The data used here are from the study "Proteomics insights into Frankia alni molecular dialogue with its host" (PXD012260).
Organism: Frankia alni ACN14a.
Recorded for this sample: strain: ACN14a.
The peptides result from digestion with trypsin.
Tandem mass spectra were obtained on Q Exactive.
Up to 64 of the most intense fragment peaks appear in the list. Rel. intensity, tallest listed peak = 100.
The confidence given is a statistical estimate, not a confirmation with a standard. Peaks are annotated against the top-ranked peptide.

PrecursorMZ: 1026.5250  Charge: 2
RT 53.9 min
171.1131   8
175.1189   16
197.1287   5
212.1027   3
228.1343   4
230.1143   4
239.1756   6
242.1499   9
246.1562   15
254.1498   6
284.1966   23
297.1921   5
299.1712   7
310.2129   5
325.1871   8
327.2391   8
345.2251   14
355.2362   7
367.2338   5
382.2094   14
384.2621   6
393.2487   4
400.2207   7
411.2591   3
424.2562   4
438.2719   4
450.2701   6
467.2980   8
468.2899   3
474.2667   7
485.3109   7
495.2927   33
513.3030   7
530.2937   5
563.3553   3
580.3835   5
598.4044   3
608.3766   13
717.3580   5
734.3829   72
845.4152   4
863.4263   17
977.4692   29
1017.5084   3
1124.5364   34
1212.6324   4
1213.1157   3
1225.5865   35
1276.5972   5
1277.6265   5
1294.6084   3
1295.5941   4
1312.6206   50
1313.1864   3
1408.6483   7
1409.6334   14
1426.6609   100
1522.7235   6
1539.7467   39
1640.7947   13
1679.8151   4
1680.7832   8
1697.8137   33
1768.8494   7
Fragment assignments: y_1 +R = 175.1189; y_2 +A = 246.1562; y_3 +V = 345.2251; y_4 +E = 474.2667; y_6 +PY = 734.3829; y_7 +E = 863.4263; y_8 +N = 977.4692; y_9 +F = 1124.5364; y_10 +T = 1225.5865; y_11 +S = 1312.6206; y_12 +N = 1426.6609; y_13 +I = 1539.7467; y_14 +T = 1640.7947; y_15 +G = 1697.8137; y_16 +A = 1768.8494; b_2 +LG = 171.1131; b_3 +L = 284.1966; b_4 +A = 355.2362; b_6 +GT = 513.3030; y_6-NH3 = 717.3580; y_7-H2O = 845.4152; y_11-H2O = 1294.6084; y_11-NH3 = 1295.5941; y_12-H2O = 1408.6483; y_12-NH3 = 1409.6334; y_13-NH3 = 1522.7235; y_15-H2O = 1679.8151; y_15-NH3 = 1680.7832; b_6-H2O = 495.2927; b_7-H2O = 608.3766; a_4 = 327.2391; a_6 = 485.3109; int AGT-H2O = 212.1027; int IN = 228.1343; int AGT = 230.1143; int GLA = 242.1499; int GLAG = 299.1712
Proposed peptide: LGLAGTINSTFNEPYEVAR
Confidence in the match: 99%
Alternatives: none
Mass error: +1.5 ppm | Backbone bonds with an ion: 16 of 18 | From protein: FMNH2-utilizing oxygenase (FRAAL4884, Q0RG64) | Species: Frankia alni | Observed mass: 2051.035 Da